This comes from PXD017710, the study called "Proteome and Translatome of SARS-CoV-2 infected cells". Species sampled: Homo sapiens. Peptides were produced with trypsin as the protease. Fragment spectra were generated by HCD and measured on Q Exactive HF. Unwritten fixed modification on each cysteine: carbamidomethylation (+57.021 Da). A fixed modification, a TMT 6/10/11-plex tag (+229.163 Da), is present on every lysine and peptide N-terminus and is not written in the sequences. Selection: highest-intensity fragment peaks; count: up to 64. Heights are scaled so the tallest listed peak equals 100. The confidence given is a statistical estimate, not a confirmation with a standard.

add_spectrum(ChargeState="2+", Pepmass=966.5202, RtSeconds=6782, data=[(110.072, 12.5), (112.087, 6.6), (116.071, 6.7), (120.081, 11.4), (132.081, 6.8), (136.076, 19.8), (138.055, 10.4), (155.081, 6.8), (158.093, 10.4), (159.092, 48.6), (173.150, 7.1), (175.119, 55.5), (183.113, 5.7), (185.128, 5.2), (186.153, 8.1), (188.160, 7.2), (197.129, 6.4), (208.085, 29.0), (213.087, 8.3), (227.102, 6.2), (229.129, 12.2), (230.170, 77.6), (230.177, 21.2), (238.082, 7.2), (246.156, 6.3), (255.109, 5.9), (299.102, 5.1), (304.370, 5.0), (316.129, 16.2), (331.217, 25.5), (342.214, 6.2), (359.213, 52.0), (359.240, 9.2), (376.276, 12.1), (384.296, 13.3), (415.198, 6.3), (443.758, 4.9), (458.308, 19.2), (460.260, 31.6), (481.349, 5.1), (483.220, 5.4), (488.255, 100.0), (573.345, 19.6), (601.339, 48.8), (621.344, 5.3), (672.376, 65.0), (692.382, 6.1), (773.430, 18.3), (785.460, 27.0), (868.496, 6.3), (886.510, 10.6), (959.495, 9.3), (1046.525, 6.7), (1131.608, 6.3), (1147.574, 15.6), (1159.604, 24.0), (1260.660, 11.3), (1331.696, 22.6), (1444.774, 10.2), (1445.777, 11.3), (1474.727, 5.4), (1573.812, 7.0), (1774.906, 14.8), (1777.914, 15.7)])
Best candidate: EEIALTSGEWEVLAR
Probability correct: 99%
Formula: C83[13C]4H139N20[15N]O28 | Monoisotopic mass: 1931.0203 Da | Share of listed intensity explained: 74% | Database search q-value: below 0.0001 | Protein match: Dipeptidyl peptidase 9 (DPP9, Q86TI2) | Position in protein: 485-499 | Organism: Homo sapiens | Neutral mass: 1931.026 Da
Matched peaks: b2 488.255 | cleaved tag 230.170 | b4 672.376 | y1 175.119 | b1 359.213 | b3 601.339 | immonium W 159.092 | a2 460.260 | b5 785.460 | a1 331.217 | b9 1159.604 | y12 1331.696 | a3 573.345 | y4 458.308 | y6 773.430 | int(EW) 316.129 | y10 1147.574 | y2-NH3 229.129 | y13 M+1 1445.777 | y11 1260.660 | b6 886.510 | y1-NH3 158.093 | y13 1444.774 | y8 959.495 | y3 359.240 | y9 1046.525 | immonium R-NH3 112.087 | a9 1131.608 | y2 246.156 | int(WEV) 415.198 | b6-H2O 868.496 | y3-NH3 342.214 | b11 1474.727 | int(IA) 185.128